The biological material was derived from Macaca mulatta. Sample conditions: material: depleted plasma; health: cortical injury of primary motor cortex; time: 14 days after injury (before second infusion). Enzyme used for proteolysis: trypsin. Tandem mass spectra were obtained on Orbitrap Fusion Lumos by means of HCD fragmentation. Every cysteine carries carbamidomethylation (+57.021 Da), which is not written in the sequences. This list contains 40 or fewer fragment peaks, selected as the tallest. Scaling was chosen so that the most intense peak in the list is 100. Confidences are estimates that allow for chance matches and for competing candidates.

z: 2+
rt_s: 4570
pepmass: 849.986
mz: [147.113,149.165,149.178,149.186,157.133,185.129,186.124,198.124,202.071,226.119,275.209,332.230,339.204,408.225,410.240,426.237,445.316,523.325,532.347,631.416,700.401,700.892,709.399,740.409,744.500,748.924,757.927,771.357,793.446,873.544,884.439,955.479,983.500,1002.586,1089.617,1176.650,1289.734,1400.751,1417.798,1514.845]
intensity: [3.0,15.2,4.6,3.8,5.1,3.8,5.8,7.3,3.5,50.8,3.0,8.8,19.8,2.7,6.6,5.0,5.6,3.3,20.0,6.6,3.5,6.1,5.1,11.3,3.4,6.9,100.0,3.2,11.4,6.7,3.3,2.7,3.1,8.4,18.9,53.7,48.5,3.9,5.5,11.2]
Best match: IAPQLSSEELVSLGKK
Estimated confidence: confident
Other candidates: none
Molecular formula: C75H131N19O25; Calculated mass: 1697.9564 Da; Matched intensity: 89%
Peak identities:
ion	m/z
y14²⁺	757.927
y11	1176.650
internal PQ	226.119
y12	1289.734
y5	532.347
internal PQL	339.204
y10	1089.617
y15²⁺	793.446
y14	1514.845
y3	332.230
y9	1002.586
internal PQ-CO	198.124
y14-H2O²⁺	748.924
y8	873.544
y6	631.416
b4	410.240
y13-NH3²⁺	700.892
internal GK	186.124
y4	445.316
y13	1417.798
a2	157.133
y13²⁺	709.399
internal PQLS	426.237
b2	185.129
y13-H2O²⁺	700.401
y7	744.500
b5	523.325
y2	275.209
y1	147.113
b9	955.479